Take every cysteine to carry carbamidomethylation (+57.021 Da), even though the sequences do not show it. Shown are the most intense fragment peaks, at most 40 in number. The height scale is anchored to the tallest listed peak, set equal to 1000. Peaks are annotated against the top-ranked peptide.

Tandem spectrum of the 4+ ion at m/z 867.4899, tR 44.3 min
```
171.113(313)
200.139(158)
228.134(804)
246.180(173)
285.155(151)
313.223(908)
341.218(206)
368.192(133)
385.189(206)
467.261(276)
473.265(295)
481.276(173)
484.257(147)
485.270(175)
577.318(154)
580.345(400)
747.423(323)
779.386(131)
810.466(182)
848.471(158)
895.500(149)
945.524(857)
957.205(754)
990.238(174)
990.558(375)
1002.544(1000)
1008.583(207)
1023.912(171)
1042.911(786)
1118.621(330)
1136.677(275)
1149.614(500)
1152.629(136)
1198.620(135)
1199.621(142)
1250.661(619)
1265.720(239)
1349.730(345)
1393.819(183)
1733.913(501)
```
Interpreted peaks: 246.18 = y2 +VK, 577.32 = y5 +TTE, 747.42 = y7 +GL, 848.47 = y8 +T, 945.52 = y9 +P, 473.27 = y9^2, 1002.54 = y10 +G, 1149.61 = y11 +F, 1250.66 = y12 +T, 1349.73 = y13 +V, 1733.91 = y17, 957.21 = y28^3, 1023.91 = y30^3 +TV, 1042.91 = y31^3 +G, 1118.62 = y34^3 +GGI, 171.11 = b2 +IG, 228.13 = b3 +G, 341.22 = b4 +I, 481.28 = b6-H2O, 580.35 = b7-H2O, 200.14 = a3, 313.22 = a4, 285.16 = internal GGIG, 385.19 = internal PGMV, 484.26 = internal PGMVV
Candidate: IGGIGTVPVGRVETGVLKPGMVVTFGPTGLTTEVK 0.99
Modified residues: none
Molecular formula: C156H264N40O46S
Theoretical neutral mass: 3465.9269 Da
Bond coverage: 16 of 34
Neutral mass: 3465.930 Da
Order not shown by the fragments: T6-V7, P8-K18, P19-V22, G29-L30, T31-E33, V34-K35

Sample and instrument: The sample material stems from Nicotiana benthamiana. Conditions of this sample: material: leaf; treatment: vehicle (DMSO). Enzyme: trypsin. Instrument used: Q Exactive. Fragmentation used: HCD.